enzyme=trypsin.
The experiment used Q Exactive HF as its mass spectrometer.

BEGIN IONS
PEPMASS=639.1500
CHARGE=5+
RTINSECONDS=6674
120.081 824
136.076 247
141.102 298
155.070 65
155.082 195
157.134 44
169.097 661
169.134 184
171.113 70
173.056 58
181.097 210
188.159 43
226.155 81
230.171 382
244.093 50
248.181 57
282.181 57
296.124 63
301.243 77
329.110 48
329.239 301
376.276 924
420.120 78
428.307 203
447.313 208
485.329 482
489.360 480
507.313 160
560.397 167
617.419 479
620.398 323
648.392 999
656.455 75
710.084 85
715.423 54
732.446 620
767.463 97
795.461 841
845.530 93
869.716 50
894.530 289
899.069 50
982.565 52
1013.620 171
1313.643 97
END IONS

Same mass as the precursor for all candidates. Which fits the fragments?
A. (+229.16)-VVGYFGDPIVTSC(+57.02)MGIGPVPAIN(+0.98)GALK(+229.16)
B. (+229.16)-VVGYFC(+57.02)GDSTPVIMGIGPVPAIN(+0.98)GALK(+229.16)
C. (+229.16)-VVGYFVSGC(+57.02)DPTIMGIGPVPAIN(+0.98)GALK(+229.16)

Choice C ((+229.16)-VVGYFVSGC(+57.02)DPTIMGIGPVPAIN(+0.98)GALK(+229.16)).

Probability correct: 99%
Peak assignments:
ion	m/z
F immonium	120.081
Y immonium	136.076
internal-PA-CO	141.102
internal-GP	155.082
internal-PA	169.097
internal-GI	171.113
internal-N(+0.98)G	173.056
cleaved tag	230.171
internal-N(+0.98)GA	244.093
internal-PAI	282.181
a1	301.243
b1	329.239
y1	376.276
internal-SGC(+57.02)D	420.120
b2	428.307
b3	485.329
y2	489.360
y8^2	507.313
y3	560.397
y4	617.419
a4	620.398
b4	648.392
y5-NH3	715.423
y5	732.446
a5	767.463
b5	795.461
y6	845.530
b6	894.530
y8	1013.620
b10	1313.643